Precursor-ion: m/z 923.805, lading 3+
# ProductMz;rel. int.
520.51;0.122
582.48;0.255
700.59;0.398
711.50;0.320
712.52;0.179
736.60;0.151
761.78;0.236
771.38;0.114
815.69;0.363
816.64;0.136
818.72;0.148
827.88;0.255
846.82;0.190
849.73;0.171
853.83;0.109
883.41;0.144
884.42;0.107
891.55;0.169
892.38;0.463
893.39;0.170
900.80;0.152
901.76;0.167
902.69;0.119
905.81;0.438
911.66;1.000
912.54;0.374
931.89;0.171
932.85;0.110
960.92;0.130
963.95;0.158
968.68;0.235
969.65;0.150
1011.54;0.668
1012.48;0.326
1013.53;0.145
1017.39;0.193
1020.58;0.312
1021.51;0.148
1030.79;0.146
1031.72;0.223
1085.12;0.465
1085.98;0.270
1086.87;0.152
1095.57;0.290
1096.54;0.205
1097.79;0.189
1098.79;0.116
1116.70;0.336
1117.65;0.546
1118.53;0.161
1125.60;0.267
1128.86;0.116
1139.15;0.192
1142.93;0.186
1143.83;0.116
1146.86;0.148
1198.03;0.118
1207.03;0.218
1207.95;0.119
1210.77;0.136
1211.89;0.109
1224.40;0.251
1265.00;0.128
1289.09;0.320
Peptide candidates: {"DKLVDGSGEPFFVLN(deam)SDVISEYPLK": "30%", "anything else": "70%"}
Assigned peaks: b16++ at 853.83; b17++ at 911.66; b18++ at 960.92; b21++ at 1125.60; b9-H2O+ at 883.41; b21-H2O++ at 1116.70; b22++ or y22++ at 1207.03

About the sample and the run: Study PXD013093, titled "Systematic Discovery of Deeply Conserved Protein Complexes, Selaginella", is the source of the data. The sample analysed here came from Selaginella moellendorffii. The sample: run type: fraction series; material: green tissue; extract: native protein extract, size exclusion chromatography; fraction: SEC fraction 20. Proteins were digested with trypsin. Mass spectrometer used: Orbitrap Fusion Lumos. Fragment masses are of low resolution, good to about 0.5 m/z.